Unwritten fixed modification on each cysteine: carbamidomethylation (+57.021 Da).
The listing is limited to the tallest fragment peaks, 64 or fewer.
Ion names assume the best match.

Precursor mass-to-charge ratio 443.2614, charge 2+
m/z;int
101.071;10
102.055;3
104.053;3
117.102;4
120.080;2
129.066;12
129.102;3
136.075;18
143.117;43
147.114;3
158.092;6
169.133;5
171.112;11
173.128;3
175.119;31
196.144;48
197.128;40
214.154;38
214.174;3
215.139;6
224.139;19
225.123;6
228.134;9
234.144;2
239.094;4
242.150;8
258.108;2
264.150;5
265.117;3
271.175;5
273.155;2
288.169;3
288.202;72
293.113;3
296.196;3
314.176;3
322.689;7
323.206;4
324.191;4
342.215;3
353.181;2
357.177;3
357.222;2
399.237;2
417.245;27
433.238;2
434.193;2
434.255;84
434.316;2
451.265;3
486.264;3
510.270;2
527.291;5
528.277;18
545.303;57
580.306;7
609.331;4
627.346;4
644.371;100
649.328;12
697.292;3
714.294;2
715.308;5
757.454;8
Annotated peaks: 175.119 y1 | 288.202 y2 | 417.245 y3 | 545.303 y4 | 273.155 y4(2+) | 644.371 y5 | 322.689 y5(2+) | 757.454 y6 | 242.150 b2 | 158.092 y1-17 | 271.175 y2-17 | 399.237 y3-18 | 527.291 y4-18 | 528.277 y4-17 | 264.150 y4-18(2+) | 627.346 y5-17 | 314.176 y5-17(2+) | 224.139 b2-18 | 225.123 b2-17 | 323.206 b3-18 | 324.191 b3-17 | 451.265 b4-18 | 580.306 b5-18 | 101.071 a1 | 214.154 a2 | 434.255 p-18(2+) | 228.134 internal VQ | 258.108 internal QE | 357.177 internal VQE | 102.055 immonium E
Sequence: QLVQELR (prob. 65%); alternatively QIVQELR (prob. 35%)
These differ only by I and L, which have the same mass.
Measured neutral mass: 884.508 Da

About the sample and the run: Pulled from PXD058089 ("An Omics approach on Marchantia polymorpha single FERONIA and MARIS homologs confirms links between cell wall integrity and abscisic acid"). Organism(s): Marchantia polymorpha. Recorded for this sample: run type: fraction series; material: thallus with rhizoids; pooled conditions: Tak-1, Tak-2, Mpfer-1, Mpmri-1; extract: strong cation exchange fractionation; fraction: SCX fraction 7. Digestion: trypsin. Setup: Q Exactive Plus, HCD.